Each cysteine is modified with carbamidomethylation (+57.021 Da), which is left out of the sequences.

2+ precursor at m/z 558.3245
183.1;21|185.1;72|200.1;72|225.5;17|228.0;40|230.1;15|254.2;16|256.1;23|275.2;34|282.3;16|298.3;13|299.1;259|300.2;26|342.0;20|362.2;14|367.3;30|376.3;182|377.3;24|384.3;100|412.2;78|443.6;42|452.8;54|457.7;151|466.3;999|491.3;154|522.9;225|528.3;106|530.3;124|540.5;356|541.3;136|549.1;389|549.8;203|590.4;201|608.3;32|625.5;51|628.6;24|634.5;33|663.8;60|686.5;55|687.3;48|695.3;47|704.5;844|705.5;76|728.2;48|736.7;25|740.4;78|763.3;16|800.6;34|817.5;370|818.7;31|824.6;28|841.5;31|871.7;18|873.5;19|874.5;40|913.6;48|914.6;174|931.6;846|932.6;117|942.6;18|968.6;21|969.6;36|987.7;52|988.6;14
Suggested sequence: AININVDTKK, almost certain
Formula: C48H86N14O16
Calculated monoisotopic mass: 1114.6346 Da
Precursor error: -0.2 ppm
Bond coverage: 9 of 9
Peaks accounted for:
y(8)++	466.3
y(8)	931.6
y(6)	704.5
parent-H2O++	549.1
y(7)	817.5
b(3)	299.1
y(9)++	522.9
y(5)	590.4
y(3)	376.3
y(8)-NH3	914.6
y(4)	491.3
y(8) isotope	932.6
a(4)	384.3
b(7)	740.4
b(4)	412.2
y(6) isotope	705.5
b(2)	185.1
y(6)-H2O	686.5
b(6)	625.5
y(8)-H2O	913.6
b(9)	969.6
y(2)	275.2
b(6)-NH3	608.3
b(8)	841.5
y(3) isotope	377.3

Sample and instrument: Species of origin: Staphylococcus aureus subsp. aureus str. Newman. Recorded for this sample: strain: Newman; material: cells; medium: chemically defined medium without methionine; treatment: methionine addition after methionine deprivation; dose: 10 mM methionine. Proteolysis: trypsin. Low-resolution MS/MS; allow 0.5 m/z on fragment masses.